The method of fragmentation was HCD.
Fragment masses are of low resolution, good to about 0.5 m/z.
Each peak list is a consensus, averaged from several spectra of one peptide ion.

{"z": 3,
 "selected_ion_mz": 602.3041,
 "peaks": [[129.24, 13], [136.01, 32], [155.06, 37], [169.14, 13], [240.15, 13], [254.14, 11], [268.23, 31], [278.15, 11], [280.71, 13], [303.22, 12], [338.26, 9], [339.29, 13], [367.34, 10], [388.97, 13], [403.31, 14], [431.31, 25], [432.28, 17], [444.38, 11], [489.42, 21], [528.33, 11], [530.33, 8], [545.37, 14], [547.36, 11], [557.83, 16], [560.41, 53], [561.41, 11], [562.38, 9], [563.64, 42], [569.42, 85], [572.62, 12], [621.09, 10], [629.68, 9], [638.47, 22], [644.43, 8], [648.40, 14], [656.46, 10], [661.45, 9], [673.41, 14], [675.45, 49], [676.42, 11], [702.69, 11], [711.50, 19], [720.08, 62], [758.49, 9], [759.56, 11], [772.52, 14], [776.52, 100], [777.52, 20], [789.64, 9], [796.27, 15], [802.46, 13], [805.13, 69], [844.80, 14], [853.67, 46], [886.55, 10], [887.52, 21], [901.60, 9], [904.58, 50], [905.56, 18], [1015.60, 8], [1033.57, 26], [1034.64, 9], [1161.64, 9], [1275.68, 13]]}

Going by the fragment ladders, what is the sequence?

The neutral mass calculated from the precursor m/z 602.3041 and charge 3+ is 1803.890 Da.

We read the y series from the C-terminus, starting from water plus a proton (19.018):
y2 303.22: +284.20 = perhaps F + H, or H + M(+15.99), or K/Q + R (order unknown)
y3 489.42: +186.20 = W
y4 560.41: +70.99 = A
y5 675.45: +115.04 = D
y6 776.52: +101.07 = T
y7 904.58: +128.06 = K/Q
y8 1033.57: +128.99 = E
y9 1161.64: +128.07 = K/Q
y10 1275.68: +114.04 = N
Last y ion to whole peptide (MH+): 529.22 = a gap, not read here

b ladder as read from the N-terminus, with a proton (1.007) as the base:
b? 254.14: +253.13 = perhaps P + R (order unknown)
b? 367.34: +113.20 = L/I
b? 530.33: +162.99 = Y
b? 644.43: +114.10 = N
b? 772.52: +128.09 = K/Q
b? 901.60: +129.08 = E

From these steps alone: [253.13]LYN(K/Q)E(K/Q)TDAW[284.20]. I and L are not distinguished.

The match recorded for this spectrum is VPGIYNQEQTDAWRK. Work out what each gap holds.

253.13: VPG, 253.143 by calculation
284.20: RK, 284.196 by calculation
The peptide's calculated mass is 1803.890 Da.

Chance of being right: 99%
Assigned peaks:
mz,ion
129.24,y1-H2O+
136.01,immonium Y
169.14,a2+
254.14,b3+
280.71,y4++
303.22,y2+
338.26,y5++
339.29,a4+ or y8-H2O+++
367.34,b4+
388.97,y6++
489.42,y3+
530.33,b5+
560.41,y4+
561.41,y4+ isotope
569.42,y14+++
638.47,y10++
644.43,b6+
675.45,y5+
676.42,y5+ isotope
720.08,y11++
758.49,y6-H2O+
772.52,b7+
776.52,y6+
777.52,y6+ isotope
805.13,y13++
853.67,y14++
886.55,y7-H2O+
887.52,y7-NH3+
901.60,b8+
904.58,y7+
905.56,y7+ isotope
1015.60,y8-H2O+
1033.57,y8+
1034.64,y8+ isotope
1161.64,y9+
1275.68,y10+